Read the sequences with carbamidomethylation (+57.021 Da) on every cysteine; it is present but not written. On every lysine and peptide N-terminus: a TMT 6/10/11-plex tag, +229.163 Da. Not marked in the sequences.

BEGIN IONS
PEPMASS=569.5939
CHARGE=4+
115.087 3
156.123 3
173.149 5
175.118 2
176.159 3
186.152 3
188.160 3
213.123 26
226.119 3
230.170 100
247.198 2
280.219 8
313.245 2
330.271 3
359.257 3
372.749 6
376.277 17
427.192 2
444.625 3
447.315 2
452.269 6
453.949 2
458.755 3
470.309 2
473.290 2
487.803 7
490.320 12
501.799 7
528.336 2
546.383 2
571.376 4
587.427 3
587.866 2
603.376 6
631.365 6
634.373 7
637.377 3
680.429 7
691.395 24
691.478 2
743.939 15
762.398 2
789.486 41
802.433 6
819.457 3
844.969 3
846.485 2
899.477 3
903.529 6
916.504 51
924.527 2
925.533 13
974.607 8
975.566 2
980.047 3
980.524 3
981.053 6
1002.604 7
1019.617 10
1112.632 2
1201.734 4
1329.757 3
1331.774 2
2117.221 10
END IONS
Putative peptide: KSDGGVKPQSNNK (confidence 99%)
Elemental formula: C87[13C]16H175N23[15N]4O29
Calculated monoisotopic mass: 2274.3467 Da
Precursor mass error: -0.1 ppm
Cleavages seen: 9 of 12
From protein: Isoform 9 of Calcium/calmodulin-dependent protein kinase type II subunit gamma (CAMK2G, Q13555-9)
Location: 324-336
Organism: Homo sapiens
Precursor neutral mass: 2274.346 Da
Marked peaks: 226.119 = internal PQ; 230.170 = whole tag; 376.277 = y_1; 427.192 = internal PQSN; 452.269 = b_5 2+; 453.949 = b_7 3+; 458.755 = y_6 2+; 473.290 = y_2-NH3; 490.320 = y_2; 501.799 = b_6 2+; 571.376 = internal GGVK; 587.427 = b_1; 637.377 = y_7 2+; 680.429 = b_7 2+; 691.395 = y_4; 743.939 = y_10 2+; 789.486 = b_3; 802.433 = y_5-NH3; 819.457 = y_5; 844.969 = y_12 2+; 899.477 = y_6-NH3; 903.529 = b_5; 916.504 = y_6; 974.607 = a_6; 1002.604 = b_6

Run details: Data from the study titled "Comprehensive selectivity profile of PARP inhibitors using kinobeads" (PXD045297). Organism: Homo sapiens. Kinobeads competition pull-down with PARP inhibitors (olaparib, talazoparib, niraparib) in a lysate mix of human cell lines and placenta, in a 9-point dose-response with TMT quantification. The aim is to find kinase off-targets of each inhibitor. Recorded for this sample: material: lysate mix of HEK293, K-562, HepG2 cells and placenta; method: kinobeads pull-down, TMT labelled. Proteins were proteolysed with trypsin.